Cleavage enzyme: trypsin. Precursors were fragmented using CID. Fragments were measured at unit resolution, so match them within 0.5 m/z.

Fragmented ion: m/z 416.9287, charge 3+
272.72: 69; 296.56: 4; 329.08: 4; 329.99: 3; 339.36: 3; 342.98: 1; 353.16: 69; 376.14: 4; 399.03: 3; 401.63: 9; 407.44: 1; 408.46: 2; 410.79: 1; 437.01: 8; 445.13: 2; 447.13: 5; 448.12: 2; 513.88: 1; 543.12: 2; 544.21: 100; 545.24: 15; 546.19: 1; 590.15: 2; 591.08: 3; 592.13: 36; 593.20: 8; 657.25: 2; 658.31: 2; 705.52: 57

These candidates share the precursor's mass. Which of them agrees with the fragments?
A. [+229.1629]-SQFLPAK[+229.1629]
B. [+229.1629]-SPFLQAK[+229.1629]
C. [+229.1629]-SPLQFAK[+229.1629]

Choice A, [+229.1629]-SQFLPAK[+229.1629].

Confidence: 99%
Fragment annotation:
y1: 376.14
y2: 447.13
y3: 544.21
y3^2: 272.72
y4^2: 329.08
b2: 445.13
b3: 592.13
b3^2: 296.56
b4^2: 353.16
b5^2: 401.63
b6^2: 437.01
y2 isotope: 448.12
y3 isotope: 545.24
b3 isotope: 593.20